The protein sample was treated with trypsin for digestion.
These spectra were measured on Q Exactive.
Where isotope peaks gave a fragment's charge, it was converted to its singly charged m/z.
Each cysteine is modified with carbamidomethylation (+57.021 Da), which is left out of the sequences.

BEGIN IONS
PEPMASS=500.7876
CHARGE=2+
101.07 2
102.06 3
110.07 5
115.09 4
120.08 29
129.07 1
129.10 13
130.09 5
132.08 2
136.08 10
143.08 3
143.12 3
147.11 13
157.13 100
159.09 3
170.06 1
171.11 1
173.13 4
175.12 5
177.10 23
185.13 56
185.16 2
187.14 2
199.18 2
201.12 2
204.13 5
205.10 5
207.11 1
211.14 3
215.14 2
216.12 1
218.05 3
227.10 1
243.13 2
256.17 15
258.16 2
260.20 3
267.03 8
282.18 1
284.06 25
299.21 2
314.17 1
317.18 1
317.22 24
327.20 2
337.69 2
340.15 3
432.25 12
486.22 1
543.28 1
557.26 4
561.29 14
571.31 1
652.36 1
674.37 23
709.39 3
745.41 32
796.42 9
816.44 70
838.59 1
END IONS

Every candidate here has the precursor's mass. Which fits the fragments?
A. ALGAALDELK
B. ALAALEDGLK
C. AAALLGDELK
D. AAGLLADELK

Answer B: ALAALEDGLK. Matched fragment ions of the b and y series: 4 for A, 12 for B, 7 for C and 3 for D.

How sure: high
Fragment matches: y1 147.11, y2 260.20, y3 317.22, y4 432.25, y5 561.29, y6 674.37, y6^2 337.69, y7 745.41, y8 816.44, b2 185.13, b3 256.17, b4 327.20, y1-H2O 129.10, y1-NH3 130.09, y3-H2O 299.21, y5-H2O 543.28, a2 157.13, int AA-CO 115.09, int AA 143.08, int GL-CO 143.12, int GL 171.11, int LE-CO 215.14, int LE 243.13, int ALE 314.17, imm(E) 102.06